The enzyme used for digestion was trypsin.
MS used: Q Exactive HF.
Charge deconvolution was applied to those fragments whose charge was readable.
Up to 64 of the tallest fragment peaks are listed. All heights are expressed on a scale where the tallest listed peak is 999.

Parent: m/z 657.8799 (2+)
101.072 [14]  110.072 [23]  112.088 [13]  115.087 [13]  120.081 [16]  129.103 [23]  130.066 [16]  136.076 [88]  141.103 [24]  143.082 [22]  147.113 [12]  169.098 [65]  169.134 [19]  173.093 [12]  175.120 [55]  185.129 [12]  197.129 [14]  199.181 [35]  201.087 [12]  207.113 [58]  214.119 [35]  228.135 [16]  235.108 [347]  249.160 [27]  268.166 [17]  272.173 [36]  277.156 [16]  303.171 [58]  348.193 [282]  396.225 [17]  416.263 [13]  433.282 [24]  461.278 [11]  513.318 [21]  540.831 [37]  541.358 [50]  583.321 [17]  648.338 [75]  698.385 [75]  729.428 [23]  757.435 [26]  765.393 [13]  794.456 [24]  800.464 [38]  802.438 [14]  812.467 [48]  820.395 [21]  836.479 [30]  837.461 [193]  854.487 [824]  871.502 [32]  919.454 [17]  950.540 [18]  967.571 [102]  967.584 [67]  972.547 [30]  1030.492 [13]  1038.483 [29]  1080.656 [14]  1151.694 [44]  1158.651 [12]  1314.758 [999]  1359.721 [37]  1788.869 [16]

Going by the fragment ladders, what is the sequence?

The precursor appears at m/z 657.8799 with charge 2+; its neutral mass is 1313.745 Da.

y series, read from the C-terminus, beginning at water plus a proton (19.018):
y1 175.120: +156.102 = R
y2 272.173: +97.053 = P
y4 541.358: +269.185 = possibly L/I + R
y6 757.435: +216.077 = possibly D + T, or E + S
y7 854.487: +97.052 = P
y8 967.571: +113.084 = L/I
y9 1080.656: +113.085 = L/I
y10 1151.694: +71.038 = A
Delta (MH+ - last y): 163.06 = Y

b series, read from the N-terminus, beginning at a proton (1.007):
b2 235.108: +234.101 = possibly A + Y, or F + S, or H + P
b3 348.193: +113.085 = L/I
b4 461.278: +113.085 = L/I

Reading, N- to C-terminus: YALLP[gap 216.077][gap 269.185]PR (unresolved stretches are given as masses). Mass does not tell L from I, so L stands for either.

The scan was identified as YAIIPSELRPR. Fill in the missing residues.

216.077: SE, 216.075 by calculation
269.185: LR, 269.185 by calculation
Its calculated mass is 1313.746 Da, and the precursor gives 1313.745.

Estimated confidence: 99%
Peak labels:
  112.088 imm. R-NH3
  136.076 imm. Y
  175.120 y1
  185.129 internal AI
  207.113 a2
  235.108 b2
  272.173 y2
  348.193 b3
  433.282 a4
  461.278 b4
  540.831 y9^2
  541.358 y4
  583.321 internal PSELR
  757.435 y6
  836.479 y7-H2O
  837.461 y7-NH3
  854.487 y7
  950.540 y8-NH3
  967.571 y8
  1080.656 y9
  1151.694 y10
  1314.758 p